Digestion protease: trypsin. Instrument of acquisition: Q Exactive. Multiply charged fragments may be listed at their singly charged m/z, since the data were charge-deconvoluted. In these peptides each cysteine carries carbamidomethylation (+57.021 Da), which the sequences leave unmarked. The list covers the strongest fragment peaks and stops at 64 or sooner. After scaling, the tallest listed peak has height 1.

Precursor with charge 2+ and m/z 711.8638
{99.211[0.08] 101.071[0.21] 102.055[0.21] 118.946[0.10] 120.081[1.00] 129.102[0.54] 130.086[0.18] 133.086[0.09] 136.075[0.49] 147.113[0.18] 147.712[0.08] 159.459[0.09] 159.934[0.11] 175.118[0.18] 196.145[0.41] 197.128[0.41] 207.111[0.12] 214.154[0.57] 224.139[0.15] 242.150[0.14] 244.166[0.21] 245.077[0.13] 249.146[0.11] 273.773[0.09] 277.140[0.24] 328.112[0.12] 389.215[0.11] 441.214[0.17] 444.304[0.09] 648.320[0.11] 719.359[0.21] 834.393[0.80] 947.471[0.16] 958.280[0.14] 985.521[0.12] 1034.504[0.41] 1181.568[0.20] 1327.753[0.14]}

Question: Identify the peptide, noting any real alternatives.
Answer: QLFSIDASTGEVR (0.99)

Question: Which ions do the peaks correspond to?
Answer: a1 (101.071); imm. E (102.055); imm. F (120.081); y1 (175.118); a2 (214.154); b2-H2O (224.139); b2 (242.150); b3 (389.215); y6 (648.320); y7 (719.359); y8 (834.393); y9 (947.471); y10 (1034.504); y11 (1181.568)

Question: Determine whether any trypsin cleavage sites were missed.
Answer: The peptide contains none.

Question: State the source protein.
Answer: Protocadherin alpha-C2 (PCDHAC2, Q9Y5I4), residues 306 to 318.

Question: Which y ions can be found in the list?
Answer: y1, y6, y7, y8, y9, y10 and y11.